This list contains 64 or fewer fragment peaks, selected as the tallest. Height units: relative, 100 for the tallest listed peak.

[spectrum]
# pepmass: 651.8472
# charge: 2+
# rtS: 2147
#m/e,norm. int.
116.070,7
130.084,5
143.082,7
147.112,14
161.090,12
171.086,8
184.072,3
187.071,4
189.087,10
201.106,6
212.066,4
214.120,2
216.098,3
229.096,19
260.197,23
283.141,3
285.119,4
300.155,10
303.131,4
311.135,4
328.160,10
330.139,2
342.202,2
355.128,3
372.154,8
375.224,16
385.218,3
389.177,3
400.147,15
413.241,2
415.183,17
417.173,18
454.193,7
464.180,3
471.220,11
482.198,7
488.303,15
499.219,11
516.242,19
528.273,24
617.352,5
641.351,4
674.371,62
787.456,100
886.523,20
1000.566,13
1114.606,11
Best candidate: STNNVIGEIDIK
Confidence: very high, 99%
Not ruled out: nothing close
PTMs: none | Formula: C55H95N15O21 | Precursor mass error: -2.2 ppm | Bond coverage: 10 of 11 | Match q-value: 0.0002 | Measured neutral mass: 1301.680 Da | Peptide ends: one end was not made by the enzyme
Ion assignments:
| m/z | ion |
|---|---|
| 130.084 | y1-NH3+ |
| 147.112 | y1+ |
| 161.090 | a2+ |
| 187.071 | int GE |
| 189.087 | b2+ |
| 214.120 | int NV |
| 216.098 | int TN |
| 260.197 | y2+ |
| 285.119 | b3-H2O+ |
| 300.155 | int IGE |
| 303.131 | b3+ |
| 328.160 | int NNV |
| 330.139 | int TNN |
| 342.202 | int IDI |
| 375.224 | y3+ |
| 389.177 | a4+ |
| 400.147 | b4-NH3+ |
| 413.241 | int IGEI |
| 415.183 | int GEID |
| 417.173 | b4+ |
| 488.303 | y4+ |
| 499.219 | b5-NH3+ |
| 516.242 | b5+ |
| 617.352 | y5+ |
| 674.371 | y6+ |
| 787.456 | y7+ |
| 886.523 | y8+ |
| 1000.566 | y9+ |
| 1114.606 | y10+ |

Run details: Peptides were produced with trypsin as the protease.